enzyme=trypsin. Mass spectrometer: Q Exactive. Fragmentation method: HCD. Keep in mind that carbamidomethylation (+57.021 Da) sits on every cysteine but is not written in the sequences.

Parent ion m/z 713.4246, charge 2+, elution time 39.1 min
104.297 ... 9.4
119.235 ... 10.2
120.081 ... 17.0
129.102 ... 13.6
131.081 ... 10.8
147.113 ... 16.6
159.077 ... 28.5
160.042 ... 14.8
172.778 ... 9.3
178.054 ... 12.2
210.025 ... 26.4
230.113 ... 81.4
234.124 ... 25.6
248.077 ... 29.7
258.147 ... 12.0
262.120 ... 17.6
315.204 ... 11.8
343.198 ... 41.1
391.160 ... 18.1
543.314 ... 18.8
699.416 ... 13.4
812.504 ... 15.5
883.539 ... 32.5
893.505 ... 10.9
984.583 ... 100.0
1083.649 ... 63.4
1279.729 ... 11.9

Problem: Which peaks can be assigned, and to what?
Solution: 147.11 y1; 699.42 y6; 812.50 y7; 984.58 y9; 1083.65 y10; 159.08 b2; 230.11 b3; 343.20 b4; 543.31 b6; 883.54 b9; 1279.73 b13; 129.10 y1-H2O; 258.15 y2-H2O; 131.08 a2; 315.20 a4

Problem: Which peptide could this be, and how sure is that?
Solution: SAALVTALRPAVEK
P(correct): 95%
Alternatives: none close

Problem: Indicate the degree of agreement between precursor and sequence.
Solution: The calculated value is m/z 713.4248, and the resulting error is -0.3 ppm.

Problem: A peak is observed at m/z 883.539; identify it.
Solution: That peak, m/z 883.539, is b9: the first 9 residues (SAALVTALR), charge 1+.

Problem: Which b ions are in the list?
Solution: b2, b3, b4, b6, b9 and b13.